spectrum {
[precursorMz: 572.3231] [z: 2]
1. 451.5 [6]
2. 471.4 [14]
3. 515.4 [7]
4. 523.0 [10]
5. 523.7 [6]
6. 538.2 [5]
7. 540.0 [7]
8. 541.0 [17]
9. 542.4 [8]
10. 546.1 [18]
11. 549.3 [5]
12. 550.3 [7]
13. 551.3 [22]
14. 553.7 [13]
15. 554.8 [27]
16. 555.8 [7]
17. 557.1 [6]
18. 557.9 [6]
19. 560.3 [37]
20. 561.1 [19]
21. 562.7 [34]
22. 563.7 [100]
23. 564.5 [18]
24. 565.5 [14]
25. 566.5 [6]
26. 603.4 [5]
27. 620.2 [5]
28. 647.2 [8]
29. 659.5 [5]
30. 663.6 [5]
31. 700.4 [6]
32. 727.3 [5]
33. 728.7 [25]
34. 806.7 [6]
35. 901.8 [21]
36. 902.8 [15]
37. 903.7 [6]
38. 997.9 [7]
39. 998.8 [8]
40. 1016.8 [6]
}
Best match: LENSGQVVAVK
Posterior probability: 95%
Chemical formula: C49H86N14O17; Calculated monoisotopic mass: 1142.6295 Da; Share of listed intensity explained: 32%; Precursor neutral mass: 1142.632 Da
Interpreted peaks: 451.5 y_9++ | 563.7 prec-H2O++ | 728.7 b_7 | 901.8 y_9 | 902.8 y_9 M+1 | 997.9 b_10

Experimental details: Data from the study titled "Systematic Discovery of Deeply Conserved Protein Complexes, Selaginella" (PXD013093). The sample is from Selaginella moellendorffii. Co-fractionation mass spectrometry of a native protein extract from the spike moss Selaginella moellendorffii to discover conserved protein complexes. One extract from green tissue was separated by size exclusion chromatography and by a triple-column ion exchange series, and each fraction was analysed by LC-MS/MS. Digestion was done with trypsin. Instrument | Orbitrap Fusion Lumos. Low-resolution MS/MS; allow 0.5 m/z on fragment masses.